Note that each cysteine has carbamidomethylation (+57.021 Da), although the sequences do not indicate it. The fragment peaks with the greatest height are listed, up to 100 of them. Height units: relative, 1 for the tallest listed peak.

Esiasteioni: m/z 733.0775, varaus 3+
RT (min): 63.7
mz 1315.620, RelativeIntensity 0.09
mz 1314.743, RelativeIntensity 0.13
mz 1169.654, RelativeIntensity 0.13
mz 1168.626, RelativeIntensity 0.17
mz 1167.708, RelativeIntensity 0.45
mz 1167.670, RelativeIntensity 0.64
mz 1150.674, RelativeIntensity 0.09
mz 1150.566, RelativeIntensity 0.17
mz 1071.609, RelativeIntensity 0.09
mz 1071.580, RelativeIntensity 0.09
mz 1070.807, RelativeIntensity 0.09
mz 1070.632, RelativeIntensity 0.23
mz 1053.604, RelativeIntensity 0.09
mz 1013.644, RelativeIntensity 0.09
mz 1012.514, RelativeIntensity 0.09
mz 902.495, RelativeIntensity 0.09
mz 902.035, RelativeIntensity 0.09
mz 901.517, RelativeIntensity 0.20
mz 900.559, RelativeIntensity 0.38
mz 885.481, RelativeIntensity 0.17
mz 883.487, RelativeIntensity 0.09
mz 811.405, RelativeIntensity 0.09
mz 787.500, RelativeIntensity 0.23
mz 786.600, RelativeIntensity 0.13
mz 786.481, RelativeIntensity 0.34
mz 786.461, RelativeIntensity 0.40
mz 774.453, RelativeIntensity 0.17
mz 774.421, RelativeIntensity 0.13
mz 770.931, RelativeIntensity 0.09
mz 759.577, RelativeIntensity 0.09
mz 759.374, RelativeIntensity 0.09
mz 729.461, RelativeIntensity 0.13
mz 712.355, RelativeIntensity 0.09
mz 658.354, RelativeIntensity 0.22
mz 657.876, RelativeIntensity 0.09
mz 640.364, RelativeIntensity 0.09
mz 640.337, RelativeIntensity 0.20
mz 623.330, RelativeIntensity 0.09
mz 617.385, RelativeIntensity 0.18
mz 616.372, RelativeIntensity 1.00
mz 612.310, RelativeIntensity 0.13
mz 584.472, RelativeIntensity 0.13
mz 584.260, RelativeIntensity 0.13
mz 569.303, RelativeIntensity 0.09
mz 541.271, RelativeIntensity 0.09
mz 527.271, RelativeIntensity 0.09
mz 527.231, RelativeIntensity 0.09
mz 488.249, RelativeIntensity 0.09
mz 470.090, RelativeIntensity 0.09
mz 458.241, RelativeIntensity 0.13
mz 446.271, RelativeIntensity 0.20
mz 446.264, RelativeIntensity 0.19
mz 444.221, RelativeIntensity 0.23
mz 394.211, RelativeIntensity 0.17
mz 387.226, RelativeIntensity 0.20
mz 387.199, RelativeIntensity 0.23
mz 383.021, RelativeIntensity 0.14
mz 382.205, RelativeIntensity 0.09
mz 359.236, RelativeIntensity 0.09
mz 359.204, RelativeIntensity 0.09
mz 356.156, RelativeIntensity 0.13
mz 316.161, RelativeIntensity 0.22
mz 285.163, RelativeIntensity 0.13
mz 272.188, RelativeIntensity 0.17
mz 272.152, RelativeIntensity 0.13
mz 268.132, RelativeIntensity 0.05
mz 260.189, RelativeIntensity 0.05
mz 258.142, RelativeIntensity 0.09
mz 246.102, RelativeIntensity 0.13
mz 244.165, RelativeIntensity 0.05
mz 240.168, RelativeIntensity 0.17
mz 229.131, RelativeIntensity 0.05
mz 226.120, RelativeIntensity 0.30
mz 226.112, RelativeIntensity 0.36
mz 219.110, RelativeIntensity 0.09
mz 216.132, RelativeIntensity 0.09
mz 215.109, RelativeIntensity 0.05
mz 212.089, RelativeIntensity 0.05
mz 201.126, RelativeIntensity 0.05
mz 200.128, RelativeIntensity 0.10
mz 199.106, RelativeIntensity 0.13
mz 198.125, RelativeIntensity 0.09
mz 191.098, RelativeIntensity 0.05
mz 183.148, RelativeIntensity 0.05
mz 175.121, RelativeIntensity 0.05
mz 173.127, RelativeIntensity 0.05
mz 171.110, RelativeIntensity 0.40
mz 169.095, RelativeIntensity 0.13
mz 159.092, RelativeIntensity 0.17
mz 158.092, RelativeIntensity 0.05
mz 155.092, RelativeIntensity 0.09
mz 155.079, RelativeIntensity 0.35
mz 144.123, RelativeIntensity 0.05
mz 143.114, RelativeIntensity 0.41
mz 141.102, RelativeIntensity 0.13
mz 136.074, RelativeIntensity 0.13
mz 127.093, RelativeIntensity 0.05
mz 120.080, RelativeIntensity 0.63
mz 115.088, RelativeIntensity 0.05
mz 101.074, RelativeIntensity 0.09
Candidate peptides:
1) AVTPAFAPQFPGLNGLGLSIAR, 50%
2) AVTPAFAPQFPGLNGLGLSLAR, 50%
Mass alone cannot separate the I and L versions.
Precursor neutral mass: 2196.211 Da
Assignments, taking the likeliest candidate: 101.074 is Q immonium, 120.080 is F immonium, 143.114 is a(2), 158.092 is y(1)-NH3, 171.110 is b(2), 175.121 is y(1), 229.131 is y(2)-NH3, 244.165 is a(3), 258.142 is int(GLS), 272.152 is b(3), 316.161 is int(PAF), 359.236 is y(3), 382.205 is int(PGLN), 387.199 is int(PAFA), 444.221 is int(FAPQ), 446.271 is y(4), 569.303 is b(6)-H2O, 612.310 is int(PAFAPQ), 616.372 is y(6), 617.385 is y(6) M+1, 640.337 is b(7)-H2O, 657.876 is y(13)(2+), 658.354 is b(7), 729.461 is y(7), 786.481 is y(8), 883.487 is b(9), 900.559 is y(9), 1012.514 is b(10)-H2O, 1013.644 is y(10), 1053.604 is y(11)-NH3, 1070.632 is y(11), 1150.674 is y(12)-NH3, 1167.670 is y(12), 1314.743 is y(13)

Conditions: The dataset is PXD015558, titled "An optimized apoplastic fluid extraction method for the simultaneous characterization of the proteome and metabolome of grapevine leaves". The biological material was derived from Vitis vinifera. Sample conditions: material: leaf apoplastic fluid; extract: apoplastic proteins, methanol/ammonium acetate precipitated, in-gel trypsin digest. Digested with trypsin. The peptides were measured on TripleTOF 6600.